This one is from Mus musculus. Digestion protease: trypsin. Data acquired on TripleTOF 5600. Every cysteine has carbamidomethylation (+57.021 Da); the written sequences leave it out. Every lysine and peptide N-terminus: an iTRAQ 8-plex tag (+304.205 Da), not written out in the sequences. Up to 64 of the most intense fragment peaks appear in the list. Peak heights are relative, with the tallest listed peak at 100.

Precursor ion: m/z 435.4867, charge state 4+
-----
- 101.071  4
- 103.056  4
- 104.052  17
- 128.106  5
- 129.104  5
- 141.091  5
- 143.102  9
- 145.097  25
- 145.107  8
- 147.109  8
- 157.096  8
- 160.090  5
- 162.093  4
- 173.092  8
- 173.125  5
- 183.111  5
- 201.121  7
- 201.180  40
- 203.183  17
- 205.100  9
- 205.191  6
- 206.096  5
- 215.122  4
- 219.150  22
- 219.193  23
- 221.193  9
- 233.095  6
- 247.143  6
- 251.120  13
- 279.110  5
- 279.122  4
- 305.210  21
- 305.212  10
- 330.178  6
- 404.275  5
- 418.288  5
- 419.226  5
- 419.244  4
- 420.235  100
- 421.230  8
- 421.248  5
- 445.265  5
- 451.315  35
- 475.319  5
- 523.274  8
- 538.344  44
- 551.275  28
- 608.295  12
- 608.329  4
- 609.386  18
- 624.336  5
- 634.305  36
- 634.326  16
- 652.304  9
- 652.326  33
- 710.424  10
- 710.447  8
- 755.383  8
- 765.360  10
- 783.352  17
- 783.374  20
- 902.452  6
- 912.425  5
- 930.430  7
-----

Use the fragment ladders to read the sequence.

The precursor has m/z 435.4867 and charge 4+, which gives a neutral mass of 1737.918 Da.

y series (read from the C-terminus; start 19.018, water plus a proton):
y1 451.315: +432.297 = K(+304.21)
y2 538.344: +87.029 = S
y3 609.386: +71.042 = A
y4 710.424: +101.038 = T
Whole peptide (MH+) minus the last y ion: 1028.50 = a gap (residues unknown)

b ions in order from the N-terminus, measured from a proton (1.007):
b1 420.235: +419.228 = D with the terminal +304.21
b2 551.275: +131.040 = M
b3 652.326: +101.051 = T
b4 783.374: +131.048 = M
b5 930.430: +147.056 = F

Across the two ladders, b 930.430 to the complement of y 710.424: 99.08 = V

Match: DMTMFVTASK, calculated mass 1737.925 Da.

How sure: 99%
Peaks accounted for:
| m/z | ion |
|---|---|
| 451.315 | y1 +K |
| 538.344 | y2 +S |
| 609.386 | y3 +A |
| 710.424 | y4 +T |
| 420.235 | b1 +D |
| 551.275 | b2 +M |
| 652.326 | b3 +T |
| 783.374 | b4 +M |
| 930.430 | b5 +F |
| 634.326 | b3-H2O |
| 765.360 | b4-H2O |
| 912.425 | b5-H2O |
| 523.274 | a2 |
| 624.336 | a3 |
| 145.097 | internal TA-CO |
| 173.092 | internal TA |
| 173.125 | internal VT-CO |
| 183.111 | internal VT-H2O |
| 201.121 | internal VT |
| 205.100 | internal MT-CO |
| 233.095 | internal MT |
| 247.143 | internal FV |
| 419.226 | internal FVTA |
| 104.052 | M immonium |
| 305.210 | intact tag |